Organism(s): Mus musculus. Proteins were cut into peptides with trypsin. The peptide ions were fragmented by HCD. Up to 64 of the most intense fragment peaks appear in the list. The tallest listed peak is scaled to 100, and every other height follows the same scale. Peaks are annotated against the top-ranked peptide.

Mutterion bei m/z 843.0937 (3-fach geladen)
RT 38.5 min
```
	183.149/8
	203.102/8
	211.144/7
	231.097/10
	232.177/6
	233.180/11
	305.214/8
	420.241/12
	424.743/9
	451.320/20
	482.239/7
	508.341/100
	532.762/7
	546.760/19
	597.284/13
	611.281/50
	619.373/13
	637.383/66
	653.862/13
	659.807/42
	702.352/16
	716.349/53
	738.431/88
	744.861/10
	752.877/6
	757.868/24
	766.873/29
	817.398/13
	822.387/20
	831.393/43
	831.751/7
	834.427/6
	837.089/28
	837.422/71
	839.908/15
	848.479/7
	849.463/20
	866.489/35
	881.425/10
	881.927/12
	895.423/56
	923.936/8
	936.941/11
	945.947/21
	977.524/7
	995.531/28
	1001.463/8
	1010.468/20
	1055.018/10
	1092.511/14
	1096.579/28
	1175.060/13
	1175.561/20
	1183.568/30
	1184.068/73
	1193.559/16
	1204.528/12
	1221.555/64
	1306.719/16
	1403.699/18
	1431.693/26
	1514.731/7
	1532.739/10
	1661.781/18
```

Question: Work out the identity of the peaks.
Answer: internal-PL-CO = 183.149, internal-TE-CO = 203.102, internal-PL = 211.144, internal-TE = 231.097, whole tag = 305.214, b1 = 420.241, y5-H2O(2+) = 424.743, y1 = 451.320, b5(2+) = 482.239, y2 = 508.341, b6(2+) = 546.760, b7(2+) = 611.281, y3-H2O = 619.373, y3 = 637.383, y9(2+) = 653.862, b8(2+) = 659.807, b9(2+) = 716.349, y4 = 738.431, b10-H2O(2+) = 757.868, b10(2+) = 766.873, b4-NH3 = 817.398, b11-H2O(2+) = 822.387, b11(2+) = 831.393, b4 = 834.427, precursor-H2O(3+) = 837.089, precursor-NH3(3+) = 837.422, y5-H2O = 848.479, y5-NH3 = 849.463, y5 = 866.489, b12(2+) = 895.423, b13-H2O(2+) = 936.941, b13(2+) = 945.947, y6-H2O = 977.524, y6 = 995.531, b14-H2O(2+) = 1001.463, b14(2+) = 1010.468, b6 = 1092.511, y7 = 1096.579, a7 = 1193.559, b7-NH3 = 1204.528, b7 = 1221.555, y9 = 1306.719, a9 = 1403.699, b9 = 1431.693, b10-H2O = 1514.731, b10 = 1532.739, b11 = 1661.781

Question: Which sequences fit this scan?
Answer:
  [TMTpro]-DREEEEEPLTEQTEGK[TMTpro]	0.99